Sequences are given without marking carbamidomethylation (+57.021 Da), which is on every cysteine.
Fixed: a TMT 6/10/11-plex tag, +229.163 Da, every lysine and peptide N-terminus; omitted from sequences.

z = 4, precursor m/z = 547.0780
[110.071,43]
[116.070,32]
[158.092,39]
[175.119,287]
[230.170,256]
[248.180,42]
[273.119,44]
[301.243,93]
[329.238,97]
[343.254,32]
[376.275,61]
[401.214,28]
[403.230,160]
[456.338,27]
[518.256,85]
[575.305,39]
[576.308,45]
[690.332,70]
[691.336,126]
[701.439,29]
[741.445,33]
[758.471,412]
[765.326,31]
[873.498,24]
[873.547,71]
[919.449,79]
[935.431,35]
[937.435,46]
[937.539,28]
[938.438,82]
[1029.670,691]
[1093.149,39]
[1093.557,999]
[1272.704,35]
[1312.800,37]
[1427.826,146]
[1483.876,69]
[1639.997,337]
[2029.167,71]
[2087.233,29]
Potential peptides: {"ILVGNKNDDPERK": "90%"}
Modifications: only the fixed ones; Elemental formula: C87[13C]12H168N23[15N]3O28; Monoisotopic mass: 2184.2835 Da; Mass error: -0.3 ppm; Cleavages seen: 5 of 12; Protein: Ras-related protein Rab-35 (RAB35, Q15286); Location: 116-128; Precursor neutral mass: 2184.283 Da; Residues whose order the peaks leave open: V3-D8, P10-R12
Annotation:
- 376.275: y1
- 758.471: y4
- 873.498: y5
- 343.254: b1
- 456.338: b2
- 1312.800: b8
- 1427.826: b9
- 741.445: y4-NH3
- 1093.149: p²⁺
- 230.170: tag ion

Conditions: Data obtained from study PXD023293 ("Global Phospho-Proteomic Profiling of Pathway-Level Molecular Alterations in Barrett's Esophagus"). Sample from Homo sapiens. Pilot study mapping proteome and phosphoproteome changes in Barrett's esophagus lesions versus paired adjacent normal squamous tissue and biopsies from non-Barrett's patients. Two cohorts of ten biopsies each (discovery, deeply fractionated; validation, shallow) were TMT-multiplexed, with phosphopeptide enrichment. Experimental condition: material: esophageal biopsy; multiplexed: Barrett's esophagus, paired adjacent normal and non-Barrett's control biopsies. Protein cleavage by trypsin. Mass spectrometer used: Q Exactive HF-X. Charge deconvolution was applied to those fragments whose charge was readable.